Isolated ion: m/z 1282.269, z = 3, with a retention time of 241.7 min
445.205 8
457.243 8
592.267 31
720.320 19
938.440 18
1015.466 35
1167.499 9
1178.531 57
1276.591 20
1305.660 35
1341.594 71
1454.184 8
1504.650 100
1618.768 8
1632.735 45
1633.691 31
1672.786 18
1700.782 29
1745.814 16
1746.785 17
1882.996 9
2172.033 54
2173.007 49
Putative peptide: DSNKFQFAGGDYKLTPDLTLQ[Deamidated]YYYSNLEDFYK 85%; alternatively another sequence or form 15%
Monoisotopic mass: 3843.7832 Da; Intensity explained: 77%; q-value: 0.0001; Protein's organism: Pseudomonas putida
What each peak is: 1504.650 y11; 1341.594 y10; 1178.531 y9; 2173.007 y17; 1015.466 y8; 592.267 b5; 1633.691 y12; 1700.782 y28²⁺; 1276.591 precursor-NH3³⁺; 720.320 b6; 938.440 b8; 1672.786 b15; 1746.785 y13; 1167.499 b11; 445.205 b4; 1454.184 y24²⁺; 1618.768 y27-NH3²⁺; 457.243 y3

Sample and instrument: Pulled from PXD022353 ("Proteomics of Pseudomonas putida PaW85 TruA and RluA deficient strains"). Organism: Pseudomonas putida KT2440. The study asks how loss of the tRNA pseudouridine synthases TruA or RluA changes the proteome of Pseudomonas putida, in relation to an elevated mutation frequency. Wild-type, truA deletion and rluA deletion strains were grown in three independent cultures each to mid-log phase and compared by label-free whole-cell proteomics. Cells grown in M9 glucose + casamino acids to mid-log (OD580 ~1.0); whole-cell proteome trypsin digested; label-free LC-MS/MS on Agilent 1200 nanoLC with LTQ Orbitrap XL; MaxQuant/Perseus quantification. Sample conditions: strain: PaW85 (KT2440 isogenic); material: whole cells; genotype: wild type; medium: M9 glucose + casamino acids; time: mid-log phase. Proteins were digested with trypsin. Source instrument: LTQ Orbitrap XL.